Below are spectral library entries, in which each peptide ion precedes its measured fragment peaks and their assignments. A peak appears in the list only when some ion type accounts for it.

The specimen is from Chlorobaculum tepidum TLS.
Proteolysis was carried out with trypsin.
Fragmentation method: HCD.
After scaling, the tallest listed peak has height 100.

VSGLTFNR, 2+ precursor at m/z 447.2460
187.107	18	b2
221.128	3	internal TF-CO
226.118	19	b3-H2O
244.129	9	b3
249.121	2	internal TF
254.149	2	internal GLT-H2O
258.145	3	internal SGL
272.135	12	y2-NH3
272.161	4	internal GLT
289.162	5	y2
345.191	2	y6-H2O++
359.192	3	internal SGLT
419.203	7	y3-NH3
436.230	16	y3
520.251	3	y4-NH3
537.278	55	y4
633.338	2	y5-NH3
650.361	13	y5
689.370	4	y6-H2O
690.355	3	y6-NH3
707.383	83	y6
776.403	9	y7-H2O
777.395	6	y7-NH3
794.414	100	y7
P(correct): 99%